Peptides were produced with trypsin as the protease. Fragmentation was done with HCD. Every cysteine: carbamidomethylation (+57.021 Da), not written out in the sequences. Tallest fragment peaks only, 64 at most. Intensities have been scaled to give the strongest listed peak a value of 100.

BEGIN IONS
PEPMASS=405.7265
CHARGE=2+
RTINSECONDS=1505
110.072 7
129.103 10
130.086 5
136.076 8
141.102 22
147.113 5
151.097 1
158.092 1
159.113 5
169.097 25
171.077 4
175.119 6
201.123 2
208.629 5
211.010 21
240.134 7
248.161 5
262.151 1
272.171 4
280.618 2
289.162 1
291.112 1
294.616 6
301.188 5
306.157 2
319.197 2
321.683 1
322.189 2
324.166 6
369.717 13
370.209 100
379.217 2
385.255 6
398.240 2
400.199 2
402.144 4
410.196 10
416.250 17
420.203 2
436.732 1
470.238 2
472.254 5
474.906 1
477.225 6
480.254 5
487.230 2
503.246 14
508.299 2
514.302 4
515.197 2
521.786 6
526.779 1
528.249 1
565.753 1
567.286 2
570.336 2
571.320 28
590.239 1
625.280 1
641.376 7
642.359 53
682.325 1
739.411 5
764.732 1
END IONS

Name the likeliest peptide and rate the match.
* APAGQ[Deamidated]LPR	99%

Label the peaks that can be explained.
175.119 [y1 +R] | 272.171 [y2 +P] | 385.255 [y3 +L] | 514.302 [y4 +Q[Deamidated]] | 571.320 [y5 +G] | 642.359 [y6 +A] | 321.683 [y6++] | 739.411 [y7 +P] | 370.209 [y7++] | 169.097 [b2 +AP] | 240.134 [b3 +A] | 158.092 [y1-NH3] | 141.102 [a2]

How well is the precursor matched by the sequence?
Calculated m/z 405.7271 implies an error of -1.4 ppm.

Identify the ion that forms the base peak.
The signal at m/z 370.209 corresponds to y7++, namely the last 7 residues (PAGQLPR), charge 2+.

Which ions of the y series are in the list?
y1, y2, y3, y4, y5, y6 and y7.